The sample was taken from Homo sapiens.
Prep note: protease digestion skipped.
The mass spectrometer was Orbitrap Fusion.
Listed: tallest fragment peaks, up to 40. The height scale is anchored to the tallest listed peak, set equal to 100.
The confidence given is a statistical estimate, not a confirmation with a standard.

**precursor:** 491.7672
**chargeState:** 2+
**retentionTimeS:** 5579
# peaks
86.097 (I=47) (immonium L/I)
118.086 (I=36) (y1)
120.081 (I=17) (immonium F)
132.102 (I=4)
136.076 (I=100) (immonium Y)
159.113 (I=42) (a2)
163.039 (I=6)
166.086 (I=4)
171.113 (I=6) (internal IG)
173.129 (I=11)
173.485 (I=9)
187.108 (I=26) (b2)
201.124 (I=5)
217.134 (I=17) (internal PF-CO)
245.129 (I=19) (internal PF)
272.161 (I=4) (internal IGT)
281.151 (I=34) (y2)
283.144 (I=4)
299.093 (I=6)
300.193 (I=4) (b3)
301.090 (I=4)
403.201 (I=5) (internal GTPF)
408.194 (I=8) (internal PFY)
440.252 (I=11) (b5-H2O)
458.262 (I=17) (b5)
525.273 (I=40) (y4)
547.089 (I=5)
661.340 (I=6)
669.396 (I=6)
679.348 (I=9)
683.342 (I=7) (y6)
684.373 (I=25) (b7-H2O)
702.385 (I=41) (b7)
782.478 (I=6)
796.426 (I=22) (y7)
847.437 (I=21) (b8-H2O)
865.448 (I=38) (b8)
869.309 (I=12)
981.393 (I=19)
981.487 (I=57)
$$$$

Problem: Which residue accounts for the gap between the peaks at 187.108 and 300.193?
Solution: The spacing comes out at 113.085. That corresponds to leucine or isoleucine (L/I), residue mass 113.084.

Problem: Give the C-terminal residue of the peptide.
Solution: Residue: valine (V).

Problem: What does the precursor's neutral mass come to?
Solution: That works out to 981.520 Da: (m/z − 1.00728) × 2.

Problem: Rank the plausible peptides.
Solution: SVIGTPFYV
How sure: near certain, 99%
Also possible: none close